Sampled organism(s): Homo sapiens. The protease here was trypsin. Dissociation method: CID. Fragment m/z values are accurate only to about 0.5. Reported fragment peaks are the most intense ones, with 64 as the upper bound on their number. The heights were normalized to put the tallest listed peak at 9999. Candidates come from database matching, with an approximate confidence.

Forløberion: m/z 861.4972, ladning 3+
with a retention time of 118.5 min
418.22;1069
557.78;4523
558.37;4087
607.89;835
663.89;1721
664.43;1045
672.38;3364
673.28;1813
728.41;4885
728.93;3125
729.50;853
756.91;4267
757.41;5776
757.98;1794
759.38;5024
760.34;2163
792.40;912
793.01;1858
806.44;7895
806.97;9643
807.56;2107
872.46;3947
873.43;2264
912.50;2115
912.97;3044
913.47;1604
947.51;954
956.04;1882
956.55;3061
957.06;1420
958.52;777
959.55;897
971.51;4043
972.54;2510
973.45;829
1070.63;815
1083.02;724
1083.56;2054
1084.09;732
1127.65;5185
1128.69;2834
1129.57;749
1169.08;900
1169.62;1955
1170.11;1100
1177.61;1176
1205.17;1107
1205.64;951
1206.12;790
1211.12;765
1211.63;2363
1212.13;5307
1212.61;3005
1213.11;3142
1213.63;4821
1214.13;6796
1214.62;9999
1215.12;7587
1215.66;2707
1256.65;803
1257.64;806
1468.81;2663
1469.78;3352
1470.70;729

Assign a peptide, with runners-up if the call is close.
[TMTpro]-LLSRPQDVLEGVVLSPSLEAR
Reliability: 99%
Competing matches: none close

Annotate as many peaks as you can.
b1 (418.22), b7++ (557.78), b9++ (663.89), y6 (672.38), y6 13C (673.28), b10++ (728.41), b11++ (757.41), y7 (759.38), y7 13C (760.34), y15++ (792.40), b12++ (806.97), y8 (872.46), y8 13C (873.43), b14++ (912.97), b15-NH3++ or b15-H2O++ (947.51), b15++ (956.55), y9 (971.51), y9 13C (972.54), y10 (1070.63), y20++ (1083.56), y11 (1127.65), y11 13C (1128.69), b19++ (1169.62), b20++ (1205.17), b8 (1213.63), y12 (1256.65), y14 (1468.81)

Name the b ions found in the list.
b1, b7, b8, b9, b10, b11, b12, b14, b15, b19 and b20.

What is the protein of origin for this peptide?
ATPase family AAA domain-containing protein 3B (ATAD3B, Q5T9A4), residues 307 to 327; the same sequence is also encoded elsewhere (other genes: 1).

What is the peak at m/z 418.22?
What appears at m/z 418.22 is b1, namely the first residue (L), charge 1+.